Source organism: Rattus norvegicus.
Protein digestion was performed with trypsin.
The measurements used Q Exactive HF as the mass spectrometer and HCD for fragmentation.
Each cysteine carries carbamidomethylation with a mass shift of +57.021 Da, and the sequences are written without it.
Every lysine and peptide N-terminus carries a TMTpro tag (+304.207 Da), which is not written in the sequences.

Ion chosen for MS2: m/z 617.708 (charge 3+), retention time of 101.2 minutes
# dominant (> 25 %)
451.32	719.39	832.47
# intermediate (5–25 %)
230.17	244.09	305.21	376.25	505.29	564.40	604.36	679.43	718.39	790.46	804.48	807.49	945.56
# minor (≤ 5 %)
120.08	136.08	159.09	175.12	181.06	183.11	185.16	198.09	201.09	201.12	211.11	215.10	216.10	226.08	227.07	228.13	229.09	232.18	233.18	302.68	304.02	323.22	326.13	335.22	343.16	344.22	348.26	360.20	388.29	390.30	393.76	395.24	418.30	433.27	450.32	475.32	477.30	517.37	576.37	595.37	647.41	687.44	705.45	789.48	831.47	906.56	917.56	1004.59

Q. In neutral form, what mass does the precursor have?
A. 1850.102 Da; that is (m/z − 1.00728) times 3.

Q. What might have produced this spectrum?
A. AEVDLIVQDLK (confidence 99%)

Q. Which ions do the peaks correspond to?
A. internal VD at 215.10, internal QD-28 at 216.10, internal VQ at 228.13, internal QD at 244.09, cleaved tag at 305.21, internal VQD at 343.16, a1 at 348.26, b1 at 376.25, y4-18^2 at 395.24, y1 at 451.32, a2 at 477.30, b2 at 505.29, y2 at 564.40, a3 at 576.37, b3 at 604.36, y3 at 679.43, b4 at 719.39, y4-18 at 789.48, y4-17 at 790.46, a5 at 804.48, y4 at 807.49, b5 at 832.47, y5 at 906.56, a6 at 917.56, b6 at 945.56

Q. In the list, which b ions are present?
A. b1, b2, b3, b4, b5 and b6.

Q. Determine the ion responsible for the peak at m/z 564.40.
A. Ion y2 is the peak at m/z 564.40: the last 2 residues (LK), charge 1+.

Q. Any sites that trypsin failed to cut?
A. Count: 0.